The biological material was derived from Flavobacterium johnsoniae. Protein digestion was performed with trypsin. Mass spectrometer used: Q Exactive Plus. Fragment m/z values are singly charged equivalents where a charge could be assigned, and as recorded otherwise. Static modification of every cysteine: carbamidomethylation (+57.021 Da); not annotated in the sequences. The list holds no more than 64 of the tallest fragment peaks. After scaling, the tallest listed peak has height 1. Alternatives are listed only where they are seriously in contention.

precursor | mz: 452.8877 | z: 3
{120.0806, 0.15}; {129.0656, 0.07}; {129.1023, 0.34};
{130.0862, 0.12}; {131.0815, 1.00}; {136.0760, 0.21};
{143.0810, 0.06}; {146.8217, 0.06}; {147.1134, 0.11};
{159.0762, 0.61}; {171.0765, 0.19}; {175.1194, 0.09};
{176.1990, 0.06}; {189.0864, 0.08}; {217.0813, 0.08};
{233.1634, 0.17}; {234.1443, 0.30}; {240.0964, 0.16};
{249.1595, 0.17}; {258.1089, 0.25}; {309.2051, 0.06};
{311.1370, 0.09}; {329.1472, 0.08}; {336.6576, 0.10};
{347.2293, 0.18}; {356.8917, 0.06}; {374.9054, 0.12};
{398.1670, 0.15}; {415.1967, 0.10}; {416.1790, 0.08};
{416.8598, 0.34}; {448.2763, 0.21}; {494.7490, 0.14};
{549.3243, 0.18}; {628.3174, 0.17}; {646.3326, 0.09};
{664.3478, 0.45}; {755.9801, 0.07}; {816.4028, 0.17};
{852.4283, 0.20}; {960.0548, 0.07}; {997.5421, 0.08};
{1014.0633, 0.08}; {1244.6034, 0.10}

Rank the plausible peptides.
- SASSTASTDTTLSK, probability 99%

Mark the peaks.
y1 at 147.1134; y2 at 234.1443; y3 at 347.2293; y4 at 448.2763; y5 at 549.3243; y6 at 664.3478; y8 at 852.4283; b2 at 159.0762; y1-H2O at 129.1023; y1-NH3 at 130.0862; y6-H2O at 646.3326; b5-H2O at 416.1790; a2 at 131.0815; internal-ST-H2O at 171.0765; internal-ST at 189.0864; internal-TD at 217.0813